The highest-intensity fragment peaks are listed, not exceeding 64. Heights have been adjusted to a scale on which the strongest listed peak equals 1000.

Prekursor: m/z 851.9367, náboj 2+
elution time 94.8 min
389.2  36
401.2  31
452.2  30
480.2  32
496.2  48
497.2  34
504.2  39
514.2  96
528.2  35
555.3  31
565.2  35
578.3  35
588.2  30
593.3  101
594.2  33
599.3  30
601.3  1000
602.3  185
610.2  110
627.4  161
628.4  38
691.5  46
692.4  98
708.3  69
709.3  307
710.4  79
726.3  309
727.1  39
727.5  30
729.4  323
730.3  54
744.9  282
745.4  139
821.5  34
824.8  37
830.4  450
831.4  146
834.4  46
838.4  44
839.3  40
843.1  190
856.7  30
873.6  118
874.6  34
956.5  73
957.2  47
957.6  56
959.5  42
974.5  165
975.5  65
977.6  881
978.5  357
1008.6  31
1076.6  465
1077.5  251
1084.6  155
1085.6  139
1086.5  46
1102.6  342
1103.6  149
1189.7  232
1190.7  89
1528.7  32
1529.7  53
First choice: GNNDLLVFTQPDTIR (secure)
PTMs: none
Calculated mass: 1701.8686 Da
Error: -5.7 ppm
Matched intensity: 81%
Protein: methionine synthase (AB1Y20_000608, A0AB34K906)
Interpreted peaks: y3 = 389.2, b4 = 401.2, b5-H2O = 496.2, y4 = 504.2, b5 = 514.2, a6 = 599.3, y5 = 601.3, y5 M+1 = 602.3, b6-NH3 = 610.2, b6 = 627.4, b6 M+1 = 628.4, b7-H2O = 708.3, y12++ or b7-NH3 = 709.3, b7 = 726.3, y6 = 729.4, y6 M+1 = 730.3, y7 = 830.4, y7 M+1 = 831.4, parent-H2O++ = 843.1, b8 = 873.6, b8 M+1 = 874.6, b9-H2O = 956.5, y8-H2O = 959.5, b9 = 974.5, b9 M+1 = 975.5, y8 = 977.6, y8 M+1 = 978.5, y9 = 1076.6, y9 M+1 = 1077.5, b10-H2O = 1084.6, b10 = 1102.6, b10 M+1 = 1103.6, y10 = 1189.7, y10 M+1 = 1190.7, b14 = 1528.7

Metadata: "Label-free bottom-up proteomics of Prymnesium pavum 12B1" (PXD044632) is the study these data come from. The sample was obtained from Prymnesium parvum. Conditions of this sample: strain: 12B1; material: lyophilized cell pellet; extract: tryptic peptides (urea/SDS lysate). The proteins had been digested by trypsin. Fragmentation was carried out by CID, with Orbitrap Fusion as the instrument. Fragments were measured at unit resolution, so match them within 0.5 m/z.